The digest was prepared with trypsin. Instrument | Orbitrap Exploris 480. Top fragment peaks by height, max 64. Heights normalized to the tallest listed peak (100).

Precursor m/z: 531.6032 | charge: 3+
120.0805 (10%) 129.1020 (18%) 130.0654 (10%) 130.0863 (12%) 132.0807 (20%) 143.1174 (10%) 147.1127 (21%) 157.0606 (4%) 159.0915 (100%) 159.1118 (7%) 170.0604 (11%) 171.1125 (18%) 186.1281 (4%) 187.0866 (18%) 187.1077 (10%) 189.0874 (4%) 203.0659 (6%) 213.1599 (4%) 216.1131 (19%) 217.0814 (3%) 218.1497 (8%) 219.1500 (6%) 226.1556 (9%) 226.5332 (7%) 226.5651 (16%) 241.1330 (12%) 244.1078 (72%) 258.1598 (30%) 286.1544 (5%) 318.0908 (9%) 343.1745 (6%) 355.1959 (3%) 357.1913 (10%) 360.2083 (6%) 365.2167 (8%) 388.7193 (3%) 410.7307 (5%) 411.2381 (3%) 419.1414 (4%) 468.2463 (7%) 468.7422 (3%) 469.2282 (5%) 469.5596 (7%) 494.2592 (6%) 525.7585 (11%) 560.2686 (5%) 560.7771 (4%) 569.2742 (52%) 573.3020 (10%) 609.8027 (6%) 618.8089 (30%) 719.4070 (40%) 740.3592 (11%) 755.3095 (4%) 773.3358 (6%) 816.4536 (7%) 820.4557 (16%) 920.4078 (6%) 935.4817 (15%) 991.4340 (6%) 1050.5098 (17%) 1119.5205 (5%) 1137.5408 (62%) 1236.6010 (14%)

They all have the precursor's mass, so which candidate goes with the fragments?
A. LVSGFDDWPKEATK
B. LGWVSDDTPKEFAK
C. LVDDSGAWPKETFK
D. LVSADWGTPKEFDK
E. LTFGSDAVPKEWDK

B, sequence LGWVSDDTPKEFAK.

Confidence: 99%
Matched peaks:
120.08	imm(F)
129.10	y1-H2O
130.09	y1-NH3
143.12	a2
147.11	y1
159.09	imm(W)
159.11	VS-CO internal
171.11	b2
187.11	VS internal
189.09	DT-CO internal
203.07	SD internal
216.11	GW-CO internal
217.08	DT internal
218.15	y2
226.16	PK internal
244.11	GW internal
258.16	WV-CO internal
286.15	WV internal
318.09	SDD internal
343.17	GWV internal
355.20	PKE internal
357.19	b3
360.21	y6++
365.22	y3
410.73	y7++
419.14	SDDT internal
468.25	y8++
494.26	y4
525.76	y9++
560.27	y10-H2O++
569.27	y10++
573.30	PKEFA internal
609.80	y11-H2O++
618.81	y11++
719.41	y6
740.36	y13++
820.46	y7
935.48	y8
1050.51	y9
1119.52	y10-H2O
1137.54	y10
1236.60	y11